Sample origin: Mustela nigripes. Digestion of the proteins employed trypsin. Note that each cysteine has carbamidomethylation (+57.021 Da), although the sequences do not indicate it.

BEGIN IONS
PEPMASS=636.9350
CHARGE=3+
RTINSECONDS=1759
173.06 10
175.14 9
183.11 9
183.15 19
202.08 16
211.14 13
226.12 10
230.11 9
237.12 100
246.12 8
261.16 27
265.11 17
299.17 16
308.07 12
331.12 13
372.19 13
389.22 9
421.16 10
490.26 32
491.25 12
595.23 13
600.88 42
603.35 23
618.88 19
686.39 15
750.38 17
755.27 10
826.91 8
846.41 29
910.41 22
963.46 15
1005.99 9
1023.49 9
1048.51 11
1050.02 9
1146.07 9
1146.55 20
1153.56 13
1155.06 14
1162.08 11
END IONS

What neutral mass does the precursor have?
1907.783 Da, obtained as 3 × (m/z − 1.00728).

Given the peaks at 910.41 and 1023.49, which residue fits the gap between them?
Gap of 113.08 observed, consistent with residue mass 113.08 for leucine or isoleucine (L/I).

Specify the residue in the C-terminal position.
Lysine, i.e. K.

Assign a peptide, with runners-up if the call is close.
TYSNECMLCM[+15.9949]LTQNK (99%)

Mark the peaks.
| m/z | ion |
|---|---|
| 202.08 | int(SN) |
| 230.11 | int(TQ) |
| 237.12 | a2 |
| 261.16 | y2 |
| 265.11 | b2 |
| 308.07 | int(CM[+15.9949]) |
| 331.12 | int(SNE) |
| 372.19 | y3-NH3 |
| 389.22 | y3 |
| 421.16 | int(LCM[+15.9949]) |
| 490.26 | y4 |
| 603.35 | y5 |
| 686.39 | y6-CH4SO |
| 750.38 | y6 |
| 755.27 | b6 |
| 846.41 | y7-CH4SO |
| 910.41 | y7 |
| 1023.49 | y8 |

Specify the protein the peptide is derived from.
Double-headed protease inhibitor, submandibular gland (LOC101672856, A0A8U0SRW8, Mustela putorius), residues 81 to 95 (shared; other genes: 2).

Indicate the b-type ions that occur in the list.
b2 and b6.

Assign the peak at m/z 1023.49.
m/z 1023.49 is assigned as y8, that is, the last 8 residues (LCMLTQNK), charge 1+.